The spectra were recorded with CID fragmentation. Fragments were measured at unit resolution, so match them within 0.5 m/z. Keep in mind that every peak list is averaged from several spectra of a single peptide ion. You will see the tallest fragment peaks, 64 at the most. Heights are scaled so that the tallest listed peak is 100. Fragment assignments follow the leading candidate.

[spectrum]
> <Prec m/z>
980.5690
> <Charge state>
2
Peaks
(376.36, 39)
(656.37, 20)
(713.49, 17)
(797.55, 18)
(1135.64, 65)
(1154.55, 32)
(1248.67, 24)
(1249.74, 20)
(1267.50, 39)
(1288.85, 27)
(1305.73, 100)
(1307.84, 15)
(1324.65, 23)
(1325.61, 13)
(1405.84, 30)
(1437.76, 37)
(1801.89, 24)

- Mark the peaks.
  376.36 is y1 +K[TMT6plex], 1135.64 is y8, 1248.67 is y9 +L, 1305.73 is y10 +G, 1154.55 is b8, 1267.50 is b9 +L, 1324.65 is b10 +G, 1437.76 is b11 +L, 1288.85 is y10-NH3, 797.55 is a5, 1249.74 is y9 iso1, 1325.61 is b10 iso1

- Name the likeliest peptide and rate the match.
    [TMT6plex]-YYVGLTNNLGLFK[TMT6plex], near certain

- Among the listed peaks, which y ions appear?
  y1, y8, y9 and y10.

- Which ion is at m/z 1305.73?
  That's y10 at m/z 1305.73, in other words the last 10 residues (GLTNNLGLFK), charge 1+.

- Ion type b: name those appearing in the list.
  b8, b9, b10 and b11.